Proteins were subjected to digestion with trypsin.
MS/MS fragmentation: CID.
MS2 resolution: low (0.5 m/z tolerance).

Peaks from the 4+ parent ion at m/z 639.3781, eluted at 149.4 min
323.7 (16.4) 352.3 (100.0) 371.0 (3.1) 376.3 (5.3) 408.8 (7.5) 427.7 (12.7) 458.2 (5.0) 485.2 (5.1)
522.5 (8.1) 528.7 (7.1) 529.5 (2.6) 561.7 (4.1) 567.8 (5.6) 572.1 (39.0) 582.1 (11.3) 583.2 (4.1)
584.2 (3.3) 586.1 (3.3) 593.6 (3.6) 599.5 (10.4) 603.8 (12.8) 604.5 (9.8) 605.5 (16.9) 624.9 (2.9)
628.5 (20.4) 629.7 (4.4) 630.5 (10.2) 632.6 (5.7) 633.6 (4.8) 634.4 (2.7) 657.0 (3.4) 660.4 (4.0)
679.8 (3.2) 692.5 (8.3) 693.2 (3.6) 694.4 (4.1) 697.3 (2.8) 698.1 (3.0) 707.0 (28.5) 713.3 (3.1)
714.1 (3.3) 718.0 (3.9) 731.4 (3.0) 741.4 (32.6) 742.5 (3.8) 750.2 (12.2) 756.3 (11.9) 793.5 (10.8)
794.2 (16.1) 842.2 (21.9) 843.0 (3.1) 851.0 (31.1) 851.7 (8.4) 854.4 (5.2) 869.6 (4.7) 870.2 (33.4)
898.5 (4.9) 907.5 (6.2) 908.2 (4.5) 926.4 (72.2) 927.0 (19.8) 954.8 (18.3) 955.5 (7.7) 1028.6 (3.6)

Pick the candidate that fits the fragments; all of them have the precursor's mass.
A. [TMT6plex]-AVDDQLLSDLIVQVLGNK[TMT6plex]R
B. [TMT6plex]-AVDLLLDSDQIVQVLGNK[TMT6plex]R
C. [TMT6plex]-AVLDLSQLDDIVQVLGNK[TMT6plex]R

Option B. b and y ions matched in the spectrum: 12 for A, 17 for B and 10 for C.

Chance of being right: 0.99
Fragment matches:
323.7: y3 2+
352.3: y4 2+
522.5: y7 2+
572.1: y8 2+
605.5: y14 3+
628.5: y9 2+ or b4
692.5: y10 2+
707.0: b11 2+
741.4: b5
742.5: b5 isotope
750.2: y11 2+
756.3: b12 2+
793.5: y12 2+
842.2: y13-H2O 2+
851.0: y13 2+
854.4: b6
870.2: b14 2+
907.5: y14 2+
926.4: b15 2+